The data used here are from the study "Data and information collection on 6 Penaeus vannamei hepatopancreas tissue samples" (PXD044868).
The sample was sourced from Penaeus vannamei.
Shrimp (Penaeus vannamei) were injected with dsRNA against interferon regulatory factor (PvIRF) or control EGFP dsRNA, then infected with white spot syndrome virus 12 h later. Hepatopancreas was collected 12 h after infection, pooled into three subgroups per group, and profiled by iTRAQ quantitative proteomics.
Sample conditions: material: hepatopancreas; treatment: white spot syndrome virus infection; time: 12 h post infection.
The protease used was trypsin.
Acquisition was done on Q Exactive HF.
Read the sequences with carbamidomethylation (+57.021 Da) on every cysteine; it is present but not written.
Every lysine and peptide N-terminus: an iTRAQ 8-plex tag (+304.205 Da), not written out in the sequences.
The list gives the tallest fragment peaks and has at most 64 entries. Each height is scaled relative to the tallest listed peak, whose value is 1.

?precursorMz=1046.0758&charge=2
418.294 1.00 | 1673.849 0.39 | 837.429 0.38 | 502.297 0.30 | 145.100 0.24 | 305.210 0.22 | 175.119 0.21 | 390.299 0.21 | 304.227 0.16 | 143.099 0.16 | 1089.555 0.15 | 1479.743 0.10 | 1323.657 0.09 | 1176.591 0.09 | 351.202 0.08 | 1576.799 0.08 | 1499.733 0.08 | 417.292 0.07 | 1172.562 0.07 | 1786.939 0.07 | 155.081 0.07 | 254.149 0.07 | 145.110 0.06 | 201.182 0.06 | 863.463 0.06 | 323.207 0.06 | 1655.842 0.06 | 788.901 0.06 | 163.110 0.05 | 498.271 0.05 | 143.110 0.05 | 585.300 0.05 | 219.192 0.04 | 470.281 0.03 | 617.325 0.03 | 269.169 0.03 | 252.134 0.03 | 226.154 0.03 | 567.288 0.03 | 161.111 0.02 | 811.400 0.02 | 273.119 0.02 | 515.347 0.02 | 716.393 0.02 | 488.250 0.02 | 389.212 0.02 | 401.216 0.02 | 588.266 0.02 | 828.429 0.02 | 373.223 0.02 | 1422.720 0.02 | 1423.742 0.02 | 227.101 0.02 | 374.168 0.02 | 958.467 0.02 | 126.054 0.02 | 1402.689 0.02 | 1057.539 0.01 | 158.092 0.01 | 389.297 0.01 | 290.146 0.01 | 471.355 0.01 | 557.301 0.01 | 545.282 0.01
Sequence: LPPGVFSPEFVDLVDR
Confidence: very strong, 99%
Mods: only the fixed ones | Elemental formula: C91[13C]7H151N22[15N]O27 | Share of listed intensity explained: 73% | Backbone bonds with an ion: 14 of 15 | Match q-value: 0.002 | Neutral mass: 2090.137 Da | Residues whose order the peaks leave open: P8-E9
Ions assigned:
175.119 y1+
290.146 y2+
389.212 y3+
502.297 y4+
617.325 y5+
716.393 y6+
863.463 y7+
1089.555 y9+
545.282 y9++
1176.591 y10+
1323.657 y11+
1422.720 y12+
1479.743 y13+
1576.799 y14+
788.901 y14++
1673.849 y15+
837.429 y15++
418.294 b1+
515.347 b2+
158.092 y1-NH3+
273.119 y2-NH3+
1655.842 y15-H2O+
828.429 y15-H2O++
390.299 a1+
155.081 int PG
227.101 int PE
252.134 int PPG
254.149 int PGV
351.202 int PPGV
374.168 int PEF
401.216 int PGVF
488.250 int PGVFS
498.271 int PPGVF
585.300 int PPGVFS
588.266 int PEFVD
305.210 cleaved tag